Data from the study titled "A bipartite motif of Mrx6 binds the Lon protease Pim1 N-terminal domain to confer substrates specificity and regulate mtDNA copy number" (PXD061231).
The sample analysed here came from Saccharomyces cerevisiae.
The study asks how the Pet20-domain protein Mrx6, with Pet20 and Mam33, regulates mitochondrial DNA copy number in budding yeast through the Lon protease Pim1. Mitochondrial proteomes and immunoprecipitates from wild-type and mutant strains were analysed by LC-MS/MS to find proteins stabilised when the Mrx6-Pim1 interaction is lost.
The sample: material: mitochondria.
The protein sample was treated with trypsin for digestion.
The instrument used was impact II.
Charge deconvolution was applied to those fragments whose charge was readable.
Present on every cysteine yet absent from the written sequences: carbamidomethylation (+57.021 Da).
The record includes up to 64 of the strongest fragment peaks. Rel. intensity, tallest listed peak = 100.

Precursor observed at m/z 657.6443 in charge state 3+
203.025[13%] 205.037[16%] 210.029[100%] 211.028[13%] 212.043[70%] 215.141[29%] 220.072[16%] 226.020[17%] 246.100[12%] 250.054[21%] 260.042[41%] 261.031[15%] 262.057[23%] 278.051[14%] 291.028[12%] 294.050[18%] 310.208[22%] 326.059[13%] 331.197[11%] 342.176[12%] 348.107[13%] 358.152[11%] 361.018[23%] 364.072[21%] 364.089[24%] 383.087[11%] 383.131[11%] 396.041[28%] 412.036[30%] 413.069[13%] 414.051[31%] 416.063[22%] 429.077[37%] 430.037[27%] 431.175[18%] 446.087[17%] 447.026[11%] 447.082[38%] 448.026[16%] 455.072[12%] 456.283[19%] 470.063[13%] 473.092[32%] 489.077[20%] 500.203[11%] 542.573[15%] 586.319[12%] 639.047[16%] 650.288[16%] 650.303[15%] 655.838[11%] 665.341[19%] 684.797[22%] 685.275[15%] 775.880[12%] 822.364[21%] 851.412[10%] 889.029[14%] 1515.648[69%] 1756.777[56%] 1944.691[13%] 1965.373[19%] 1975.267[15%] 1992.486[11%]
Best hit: ITLQFCNWGGSSEGMRK (fairly high, 90%)
Modifications: only the fixed ones | Elemental formula: C84H131N25O26S2 | Theoretical neutral mass: 1969.9139 Da | Precursor mass error: -1.4 ppm | Cleavages seen: 5 of 16 | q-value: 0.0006 | From protein: Large ribosomal subunit protein mL43 (MRPL51, Q06090) | Order not shown by the fragments: I1-T2, C6-G9, G10-K17
What each peak is: 1515.648: y13 | 1756.777: y15 | 215.141: b2 | 684.797: y12^2 | 310.208: b3-H2O | 822.364: y14^2 | 456.283: b4 | 586.319: b5-NH3 | 851.412: y8